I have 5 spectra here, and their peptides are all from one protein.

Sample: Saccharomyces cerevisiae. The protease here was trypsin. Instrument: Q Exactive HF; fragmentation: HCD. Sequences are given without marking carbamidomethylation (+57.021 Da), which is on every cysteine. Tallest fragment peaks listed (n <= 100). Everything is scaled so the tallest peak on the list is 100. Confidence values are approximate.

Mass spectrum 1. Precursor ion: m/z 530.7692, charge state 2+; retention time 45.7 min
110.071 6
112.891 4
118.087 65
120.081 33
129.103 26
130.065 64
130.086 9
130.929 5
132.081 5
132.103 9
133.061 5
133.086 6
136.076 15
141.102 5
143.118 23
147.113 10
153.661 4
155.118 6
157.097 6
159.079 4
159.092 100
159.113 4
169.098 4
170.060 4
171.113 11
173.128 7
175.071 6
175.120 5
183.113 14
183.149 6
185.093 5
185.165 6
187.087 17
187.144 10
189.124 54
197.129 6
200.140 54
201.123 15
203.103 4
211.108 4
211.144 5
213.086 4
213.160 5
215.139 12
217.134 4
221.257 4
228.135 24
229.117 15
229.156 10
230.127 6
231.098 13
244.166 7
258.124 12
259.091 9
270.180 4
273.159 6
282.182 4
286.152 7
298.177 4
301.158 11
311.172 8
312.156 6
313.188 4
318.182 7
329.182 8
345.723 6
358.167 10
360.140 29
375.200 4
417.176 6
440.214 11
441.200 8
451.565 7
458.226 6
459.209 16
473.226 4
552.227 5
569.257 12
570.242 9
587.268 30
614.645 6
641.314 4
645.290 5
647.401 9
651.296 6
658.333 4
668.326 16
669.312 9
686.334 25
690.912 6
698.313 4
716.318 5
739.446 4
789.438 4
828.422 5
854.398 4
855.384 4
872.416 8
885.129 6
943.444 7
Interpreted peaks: 118.087 [y1 +V] | 189.124 [y2 +A] | 375.200 [y3 +W] | 228.135 [b2 +NL] | 329.182 [b3 +T] | 458.226 [b4 +E] | 587.268 [b5 +E] | 686.334 [b6 +V] | 872.416 [b7 +W] | 171.113 [y2-H2O] | 211.108 [b2-NH3] | 311.172 [b3-H2O] | 312.156 [b3-NH3] | 440.214 [b4-H2O] | 441.200 [b4-NH3] | 569.257 [b5-H2O] | 570.242 [b5-NH3] | 668.326 [b6-H2O] | 669.312 [b6-NH3] | 854.398 [b7-H2O] | 855.384 [b7-NH3] | 200.140 [a2] | 187.144 [internal LT-CO] | 197.129 [internal LT-H2O] | 201.123 [internal EV-CO] | 203.103 [internal TE-CO] | 213.086 [internal TE-H2O] | 215.139 [internal LT] | 229.117 [internal EV] | 230.127 [internal WA-CO] | 231.098 [internal TE] | 258.124 [internal WA] | 259.091 [internal EE] | 360.140 [internal TEE] | 459.209 [internal TEEV] | 473.226 [internal LTEE] | 159.092 [imm. W]
Candidate: NLTEEVWAV - confident

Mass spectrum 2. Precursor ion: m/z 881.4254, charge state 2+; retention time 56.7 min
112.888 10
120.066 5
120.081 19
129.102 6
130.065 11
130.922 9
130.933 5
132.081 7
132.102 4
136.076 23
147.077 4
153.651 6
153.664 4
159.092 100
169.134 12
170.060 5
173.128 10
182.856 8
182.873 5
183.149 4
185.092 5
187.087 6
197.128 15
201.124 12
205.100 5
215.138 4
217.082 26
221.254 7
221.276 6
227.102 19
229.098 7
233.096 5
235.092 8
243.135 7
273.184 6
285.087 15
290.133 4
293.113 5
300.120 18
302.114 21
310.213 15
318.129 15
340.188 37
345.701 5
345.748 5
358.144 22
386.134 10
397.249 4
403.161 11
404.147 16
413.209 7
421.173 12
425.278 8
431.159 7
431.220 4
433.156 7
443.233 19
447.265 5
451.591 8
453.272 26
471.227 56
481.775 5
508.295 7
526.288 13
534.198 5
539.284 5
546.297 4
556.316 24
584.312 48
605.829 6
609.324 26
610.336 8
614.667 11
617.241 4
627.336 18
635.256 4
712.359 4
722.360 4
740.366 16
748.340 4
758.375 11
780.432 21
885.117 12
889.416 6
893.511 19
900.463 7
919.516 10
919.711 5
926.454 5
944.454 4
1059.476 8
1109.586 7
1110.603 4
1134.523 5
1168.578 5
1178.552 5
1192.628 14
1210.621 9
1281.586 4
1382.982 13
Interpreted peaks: 120.066 [y1 +T] | 235.092 [y2 +D] | 421.173 [y3 +W] | 1178.552 [y10] | 229.098 [b2 +MP] | 358.144 [b3 +E] | 471.227 [b4 +L] | 584.312 [b5 +I] | 780.432 [b7 +PV] | 893.511 [b8 +L] | 1109.586 [b10 +SE] | 1210.621 [b11 +T] | 217.082 [y2-H2O] | 403.161 [y3-H2O] | 534.198 [y4-H2O] | 635.256 [y5-H2O] | 1192.628 [b11-H2O] | 443.233 [a4] | 556.316 [a5] | 300.120 [internal SET-H2O] | 310.213 [internal IPV] | 318.129 [internal SET] | 340.188 [internal PEL] | 433.156 [internal MWD] | 453.272 [internal PELI] | 526.288 [internal PVLSE] | 627.336 [internal PVLSET] | 159.092 [imm. W]
Candidate: MPELIPVLSETMWDT - confident

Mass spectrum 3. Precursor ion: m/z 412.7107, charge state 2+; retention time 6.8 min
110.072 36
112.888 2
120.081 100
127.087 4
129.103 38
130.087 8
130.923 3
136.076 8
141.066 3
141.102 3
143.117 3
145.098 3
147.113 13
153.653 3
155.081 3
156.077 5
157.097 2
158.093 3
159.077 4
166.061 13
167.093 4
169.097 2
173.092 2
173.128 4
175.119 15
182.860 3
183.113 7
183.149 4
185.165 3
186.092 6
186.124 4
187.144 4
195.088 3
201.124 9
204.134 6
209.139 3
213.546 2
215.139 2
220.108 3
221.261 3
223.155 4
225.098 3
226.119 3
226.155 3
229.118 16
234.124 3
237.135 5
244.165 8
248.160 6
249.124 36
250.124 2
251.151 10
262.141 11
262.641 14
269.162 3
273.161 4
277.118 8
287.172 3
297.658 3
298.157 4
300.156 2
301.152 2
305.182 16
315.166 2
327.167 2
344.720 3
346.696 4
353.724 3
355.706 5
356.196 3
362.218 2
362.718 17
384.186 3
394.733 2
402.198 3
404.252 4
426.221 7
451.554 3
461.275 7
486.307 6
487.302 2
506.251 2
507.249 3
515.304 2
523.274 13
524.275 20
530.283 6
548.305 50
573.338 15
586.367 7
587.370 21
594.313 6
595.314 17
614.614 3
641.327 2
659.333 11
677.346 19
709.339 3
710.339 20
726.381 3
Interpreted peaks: 147.113 [y1 +K] | 248.160 [y2 +T] | 305.182 [y3 +G] | 404.252 [y4 +V] | 461.275 [y5 +G] | 548.305 [y6 +S] | 677.346 [y7 +E] | 277.118 [b2 +FE] | 129.103 [y1-H2O] | 130.087 [y1-NH3] | 287.172 [y3-H2O] | 659.333 [y7-H2O] | 249.124 [a2] | 301.152 [internal SGVG] | 315.166 [internal GVGT] | 120.081 [imm. F]
Candidate: FESGVGTK - confident

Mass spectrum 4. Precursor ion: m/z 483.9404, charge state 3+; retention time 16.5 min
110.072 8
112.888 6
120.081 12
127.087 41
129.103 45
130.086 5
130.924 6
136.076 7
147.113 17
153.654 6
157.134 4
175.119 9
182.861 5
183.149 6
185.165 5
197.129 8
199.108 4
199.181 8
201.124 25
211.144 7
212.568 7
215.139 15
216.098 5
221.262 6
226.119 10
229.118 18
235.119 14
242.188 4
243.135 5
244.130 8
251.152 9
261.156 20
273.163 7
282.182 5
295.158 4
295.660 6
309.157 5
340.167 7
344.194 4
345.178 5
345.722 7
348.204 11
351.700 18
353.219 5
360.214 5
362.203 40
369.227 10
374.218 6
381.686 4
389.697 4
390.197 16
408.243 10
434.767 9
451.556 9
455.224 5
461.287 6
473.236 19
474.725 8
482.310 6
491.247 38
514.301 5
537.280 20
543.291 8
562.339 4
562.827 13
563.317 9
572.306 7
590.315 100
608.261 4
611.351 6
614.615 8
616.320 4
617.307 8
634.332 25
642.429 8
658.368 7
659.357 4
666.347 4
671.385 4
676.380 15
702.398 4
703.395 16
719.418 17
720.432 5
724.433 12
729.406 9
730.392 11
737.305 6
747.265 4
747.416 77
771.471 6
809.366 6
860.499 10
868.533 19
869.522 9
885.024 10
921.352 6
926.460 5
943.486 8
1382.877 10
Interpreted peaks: 147.113 [y1 +K] | 261.156 [y2 +N] | 362.203 [y3 +T] | 491.247 [y4 +E] | 590.315 [y5 +V] | 295.660 [y5++] | 703.395 [y6 +I] | 211.144 [b2 +LP] | 348.204 [b3 +H] | 461.287 [b4 +L] | 562.339 [b5 +T] | 676.380 [b6 +N] | 747.416 [b7 +A] | 860.499 [b8 +I] | 129.103 [y1-H2O] | 130.086 [y1-NH3] | 244.130 [y2-NH3] | 344.194 [y3-H2O] | 345.178 [y3-NH3] | 473.236 [y4-H2O] | 572.306 [y5-H2O] | 543.291 [y10-NH3++] | 658.368 [b6-H2O] | 659.357 [b6-NH3] | 729.406 [b7-H2O] | 730.392 [b7-NH3] | 183.149 [a2] | 719.418 [a7] | 197.129 [internal LT-H2O] | 201.124 [internal VE-CO] | 215.139 [internal LT] | 216.098 [internal TN] | 229.118 [internal VE] | 235.119 [internal PH] | 251.152 [internal HL] | 634.332 [internal PHLTNA] | 110.072 [imm. H]
Candidate: LPHLTNAIVETNK - confident

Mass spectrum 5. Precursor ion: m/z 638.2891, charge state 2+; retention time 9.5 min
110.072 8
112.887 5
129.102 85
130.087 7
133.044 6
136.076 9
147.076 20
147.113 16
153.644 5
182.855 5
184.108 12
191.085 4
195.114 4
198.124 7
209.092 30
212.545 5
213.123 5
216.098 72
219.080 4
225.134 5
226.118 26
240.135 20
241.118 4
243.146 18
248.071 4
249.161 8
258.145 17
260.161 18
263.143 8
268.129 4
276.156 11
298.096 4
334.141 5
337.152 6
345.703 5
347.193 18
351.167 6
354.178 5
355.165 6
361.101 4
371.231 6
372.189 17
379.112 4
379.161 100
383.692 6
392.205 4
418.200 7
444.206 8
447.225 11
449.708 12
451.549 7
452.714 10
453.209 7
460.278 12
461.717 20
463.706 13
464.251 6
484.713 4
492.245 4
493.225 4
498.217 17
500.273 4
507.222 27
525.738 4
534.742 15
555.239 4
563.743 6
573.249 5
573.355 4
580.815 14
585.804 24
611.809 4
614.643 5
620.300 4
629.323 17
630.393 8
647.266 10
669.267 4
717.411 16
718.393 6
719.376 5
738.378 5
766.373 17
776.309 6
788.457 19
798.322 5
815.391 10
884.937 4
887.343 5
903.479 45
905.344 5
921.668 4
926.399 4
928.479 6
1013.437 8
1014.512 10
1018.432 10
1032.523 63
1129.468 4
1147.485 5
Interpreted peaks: 263.143 [y2 +ML] | 647.266 [y5 +HCS] | 776.309 [y6 +E] | 905.344 [y7 +E] | 1018.432 [y8 +I] | 1147.485 [y9 +E] | 258.145 [b2 +KE] | 371.231 [b3 +I] | 500.273 [b4 +E] | 629.323 [b5 +E] | 766.373 [b6 +H] | 383.692 [b6++] | 926.399 [b7 +C] | 463.706 [b7++] | 1013.437 [b8 +S] | 507.222 [b8++] | 887.343 [y7-H2O] | 1129.468 [y9-H2O] | 240.135 [b2-H2O] | 241.118 [b2-NH3] | 498.217 [b8-H2O++] | 563.743 [b9-H2O++] | 738.378 [a6] | 110.072 [imm. H] | 133.044 [imm. C(cam)]
Candidate: KEIEEHCSML - confident

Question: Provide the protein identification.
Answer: Elongation factor 3A (YEF3, P16521).

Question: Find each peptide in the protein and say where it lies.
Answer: LPHLTNAIVETNK (130-142), MPELIPVLSETMWDT (168-182), FESGVGTK (513-520), KEIEEHCSML (873-882), NLTEEVWAV (958-966).

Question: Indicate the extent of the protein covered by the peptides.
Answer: They cover 5% of the protein, 55 of its 1044 residues.